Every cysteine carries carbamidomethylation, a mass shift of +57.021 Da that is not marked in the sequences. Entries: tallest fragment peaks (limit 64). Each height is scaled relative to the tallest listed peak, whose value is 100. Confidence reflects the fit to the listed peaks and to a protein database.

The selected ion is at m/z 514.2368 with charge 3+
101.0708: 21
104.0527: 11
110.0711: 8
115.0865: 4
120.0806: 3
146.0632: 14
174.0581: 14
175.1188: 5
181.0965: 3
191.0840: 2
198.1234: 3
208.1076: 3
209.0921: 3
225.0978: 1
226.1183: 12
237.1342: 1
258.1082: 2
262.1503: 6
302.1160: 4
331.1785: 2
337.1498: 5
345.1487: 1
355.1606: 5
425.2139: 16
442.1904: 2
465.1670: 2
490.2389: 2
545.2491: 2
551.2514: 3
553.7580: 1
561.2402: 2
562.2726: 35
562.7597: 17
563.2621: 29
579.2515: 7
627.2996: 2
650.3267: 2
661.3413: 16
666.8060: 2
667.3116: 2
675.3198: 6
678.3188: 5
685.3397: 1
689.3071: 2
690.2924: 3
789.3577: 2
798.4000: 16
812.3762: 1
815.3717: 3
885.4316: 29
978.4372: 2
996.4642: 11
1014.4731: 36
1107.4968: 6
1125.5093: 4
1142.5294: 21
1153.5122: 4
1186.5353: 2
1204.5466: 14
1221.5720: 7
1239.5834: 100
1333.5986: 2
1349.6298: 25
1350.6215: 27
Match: [+42.0106]-MQPQESHVHYSR (confident)
Modifications: acetylation on the N-terminus
Elemental formula: C65H97N21O21S
Precursor mass error: -0.2 ppm
Share of listed intensity explained: 86%
Neutral mass: 1539.689 Da
Residues whose order the peaks leave open: none
Peak identities: {"101.0708": "imm Q", "104.0527": "imm M", "110.0711": "imm H", "146.0632": "a1", "174.0581": "b1", "175.1188": "y1", "198.1234": "internal QP-CO", "225.0978": "internal SH", "226.1183": "internal QP", "237.1342": "internal HV", "258.1082": "internal QE", "262.1503": "y2", "302.1160": "b2", "337.1498": "internal PQE-H2O", "355.1606": "internal PQE", "425.2139": "y3", "442.1904": "internal PQES", "545.2491": "y4-NH3", "562.2726": "y4", "562.7597": "y9-H2O 2+", "563.2621": "y9-NH3 2+", "579.2515": "internal PQESH", "661.3413": "y5", "675.3198": "y11-H2O 2+", "678.3188": "internal PQESHV", "798.4000": "y6", "885.4316": "y7", "996.4642": "y8-H2O", "1014.4731": "y8", "1125.5093": "y9-NH3", "1142.5294": "y9", "1221.5720": "y10-H2O", "1239.5834": "y10", "1349.6298": "y11-H2O", "1350.6215": "y11-NH3"}

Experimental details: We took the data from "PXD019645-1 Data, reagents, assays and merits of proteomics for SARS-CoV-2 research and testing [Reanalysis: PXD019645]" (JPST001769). Protein digestion was performed with trypsin. Which instrument? Orbitrap Fusion Lumos.